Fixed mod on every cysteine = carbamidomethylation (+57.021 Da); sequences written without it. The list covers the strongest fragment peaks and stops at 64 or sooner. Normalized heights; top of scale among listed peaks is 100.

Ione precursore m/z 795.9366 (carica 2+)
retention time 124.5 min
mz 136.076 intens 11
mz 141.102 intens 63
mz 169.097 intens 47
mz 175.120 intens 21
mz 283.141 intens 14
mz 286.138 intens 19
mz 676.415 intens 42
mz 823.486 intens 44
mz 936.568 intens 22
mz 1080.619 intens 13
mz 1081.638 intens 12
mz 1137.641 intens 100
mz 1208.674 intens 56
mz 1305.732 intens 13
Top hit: IGDPAGGSLFAGLFLR
Estimated probability: 99%
Modified residues: none | Molecular formula: C74H115N19O20 | Calculated monoisotopic mass: 1589.8566 Da | Precursor mass error: +1.3 ppm | Bonds covered: 8 of 15 | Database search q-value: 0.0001 | Observed mass: 1589.859 Da
Matched peaks: 1137.641 y11, 141.102 internal-PA-CO, 1208.674 y12, 169.097 internal-PA, 823.486 y7, 676.415 y6, 936.568 y8, 175.120 y1, 286.138 b3, 283.141 internal-PAGG, 1080.619 y10, 1305.732 y13

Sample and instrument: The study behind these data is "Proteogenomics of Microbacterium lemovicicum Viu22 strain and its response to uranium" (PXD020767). Species: Microbacterium sp. LEw-1055. Recorded for this sample: strain: Viu22. Cleavage enzyme: trypsin. What were the spectra measured on? Q Exactive HF.